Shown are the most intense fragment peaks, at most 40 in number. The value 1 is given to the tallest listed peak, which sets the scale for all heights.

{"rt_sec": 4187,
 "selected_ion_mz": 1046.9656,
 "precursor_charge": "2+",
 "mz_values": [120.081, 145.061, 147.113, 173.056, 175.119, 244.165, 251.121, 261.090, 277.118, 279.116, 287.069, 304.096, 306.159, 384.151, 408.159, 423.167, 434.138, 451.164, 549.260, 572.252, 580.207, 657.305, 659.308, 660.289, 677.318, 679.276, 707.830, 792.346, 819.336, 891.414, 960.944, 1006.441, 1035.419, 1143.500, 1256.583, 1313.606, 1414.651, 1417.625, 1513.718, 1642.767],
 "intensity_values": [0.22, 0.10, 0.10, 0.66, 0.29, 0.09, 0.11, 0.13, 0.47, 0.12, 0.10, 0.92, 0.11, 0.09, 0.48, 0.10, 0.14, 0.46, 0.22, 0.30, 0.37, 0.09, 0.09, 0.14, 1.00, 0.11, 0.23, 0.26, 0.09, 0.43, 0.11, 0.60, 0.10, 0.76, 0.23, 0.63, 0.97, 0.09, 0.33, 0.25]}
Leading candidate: [Carbamyl]-EMFEVTGLHDVDQGWMR - 99%
Calculated monoisotopic mass: 2091.9142 Da | Explained intensity: 92% | Bond coverage: 15 of 16 | Source protein: Chitinase domain-containing protein 1 (CHID1, Q9BWS9) | Taxon: Homo sapiens | Precursor neutral mass: 2091.917 Da | Order taken from the database: G14-W15
Fragment ions:
175.119,y1
306.159,y2
549.260,y4
677.318,y5
792.346,y6
891.414,y7
1006.441,y8
1143.500,y9
572.252,y9^2
1256.583,y10
1313.606,y11
657.305,y11^2
1414.651,y12
707.830,y12^2
1513.718,y13
1642.767,y14
960.944,y16^2
173.056,b1
304.096,b2
451.164,b3
580.207,b4
679.276,b5
660.289,y5-17
819.336,b7-18
145.061,a1
423.167,a3
251.121,MF-28 internal
277.118,FE internal
279.116,MF internal
408.159,MFE internal
120.081,imm. F

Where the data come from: The analysed material came from Homo sapiens. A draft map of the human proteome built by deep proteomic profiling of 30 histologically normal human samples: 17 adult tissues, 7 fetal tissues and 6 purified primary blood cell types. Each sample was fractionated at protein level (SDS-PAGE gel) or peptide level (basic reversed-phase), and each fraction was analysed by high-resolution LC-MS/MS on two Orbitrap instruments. The digesting enzyme was trypsin. Ion dissociation was performed by HCD.